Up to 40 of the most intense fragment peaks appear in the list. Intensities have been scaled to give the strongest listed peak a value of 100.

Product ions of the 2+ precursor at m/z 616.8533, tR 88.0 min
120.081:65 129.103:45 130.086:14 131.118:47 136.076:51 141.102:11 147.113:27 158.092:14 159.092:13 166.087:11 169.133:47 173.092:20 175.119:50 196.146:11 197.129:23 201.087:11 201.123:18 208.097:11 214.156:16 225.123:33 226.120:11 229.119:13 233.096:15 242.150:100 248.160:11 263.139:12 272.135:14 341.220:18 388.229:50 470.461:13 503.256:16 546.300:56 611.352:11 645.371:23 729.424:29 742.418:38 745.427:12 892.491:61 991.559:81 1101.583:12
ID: IQVYILDVNR (prob. 99%)
Formula: C56H93N15O16 | Theoretical neutral mass: 1231.6925 Da | Error: -0.3 ppm | Bonds covered: 6 of 9 | Neutral mass: 1231.692 Da | Order not shown by the fragments: I1-Q2, V8-N9
Peak labels:
ion	m/z
imm. Y	136.076
y1-NH3+	158.092
y1+	175.119
int(LD-CO)	201.123
a2+	214.156
b2-NH3+	225.123
int(LD)	229.119
b2+	242.150
int(VY)	263.139
y2-NH3+	272.135
b3+	341.220
y3+	388.229
y4+	503.256
y6+	729.424
y7+	892.491
y8+	991.559

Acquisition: Sample details: organism: Clostridium kluyveri-dominated enrichment culture; material: cell pellet; medium: mineral medium. Cleaved with trypsin. These are HCD spectra acquired on Q Exactive.